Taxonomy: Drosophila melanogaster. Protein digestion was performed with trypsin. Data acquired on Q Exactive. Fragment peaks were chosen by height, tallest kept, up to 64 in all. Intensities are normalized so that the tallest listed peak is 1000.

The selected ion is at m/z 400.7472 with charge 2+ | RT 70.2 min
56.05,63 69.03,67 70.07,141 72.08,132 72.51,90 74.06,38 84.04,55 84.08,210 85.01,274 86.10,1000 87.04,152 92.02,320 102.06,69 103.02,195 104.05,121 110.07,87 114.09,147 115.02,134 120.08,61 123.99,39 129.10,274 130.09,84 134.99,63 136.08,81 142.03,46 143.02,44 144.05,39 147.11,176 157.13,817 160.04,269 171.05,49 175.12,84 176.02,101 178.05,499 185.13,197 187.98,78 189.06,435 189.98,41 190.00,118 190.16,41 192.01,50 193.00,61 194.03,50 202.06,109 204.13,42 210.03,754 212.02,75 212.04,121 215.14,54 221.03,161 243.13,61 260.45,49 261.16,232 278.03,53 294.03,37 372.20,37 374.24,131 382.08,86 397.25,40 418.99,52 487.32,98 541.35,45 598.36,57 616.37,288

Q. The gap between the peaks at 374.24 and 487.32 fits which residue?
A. The distance between the peaks is 113.08, which fits the residue mass of leucine or isoleucine (L/I), 113.08.

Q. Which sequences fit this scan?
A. AIELLGGK
Reliability: firm
Also possible: none

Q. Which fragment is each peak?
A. E-H2O immonium = 84.04 | K-NH3 immonium = 84.08 | L/I immonium = 86.10 | E immonium = 102.06 | y1-H2O = 129.10 | y1-NH3 = 130.09 | y1 = 147.11 | a2 = 157.13 | b2 = 185.13 | y2 = 204.13 | y3 = 261.16 | y4 = 374.24 | y5 = 487.32 | y6-H2O = 598.36 | y6 = 616.37

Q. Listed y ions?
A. y1, y2, y3, y4, y5 and y6.